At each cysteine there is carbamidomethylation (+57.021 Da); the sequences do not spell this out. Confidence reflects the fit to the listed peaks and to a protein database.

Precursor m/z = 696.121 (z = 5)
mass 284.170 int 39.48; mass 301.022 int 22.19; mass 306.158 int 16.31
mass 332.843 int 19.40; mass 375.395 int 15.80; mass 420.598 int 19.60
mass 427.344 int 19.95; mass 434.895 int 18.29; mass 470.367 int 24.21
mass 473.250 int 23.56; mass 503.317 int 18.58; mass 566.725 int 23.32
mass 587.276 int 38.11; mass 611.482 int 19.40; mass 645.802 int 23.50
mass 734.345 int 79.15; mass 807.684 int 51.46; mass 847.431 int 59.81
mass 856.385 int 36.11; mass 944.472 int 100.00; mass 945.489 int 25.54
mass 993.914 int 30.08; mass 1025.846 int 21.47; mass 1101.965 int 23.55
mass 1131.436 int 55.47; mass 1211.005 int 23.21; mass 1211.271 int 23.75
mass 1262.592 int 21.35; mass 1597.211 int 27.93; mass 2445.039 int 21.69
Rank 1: AFTNPLHENHQPGIYHCAGCDLPLFSSEHK - 60%
Neutral mass: 3475.569 Da
Annotation:
y(2) +HK	284.170
y(5) +SSE	587.276
y(6) +F	734.345
y(7) +L	847.431
y(8) +P	944.472
y(22)+++	856.385
b(28)++	1597.211

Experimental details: Sample organism: Nitrospira moscoviensis. Soluble proteins: bead/sonication lysis, TCA precipitation, urea, DTT/IAM, trypsin, high pH RP fractionation (8 fractions). Membranes: French press, ultracentrifugation, DDM solubilisation, LysC/trypsin/chymotrypsin digests, Oasis HLB. Nano-LC DDA on Q Exactive Plus, duplicate injections. Recorded for this sample: run type: fraction series; strain: M-1; genome: NZ_CP011801.1; material: cells; medium: NOB mineral salts medium with nitrite; setting: membrane bioreactor, steady state; extract: soluble protein fraction, high pH reversed-phase fractionated; fraction: high pH fraction 8. Peptides were produced with trypsin as the protease.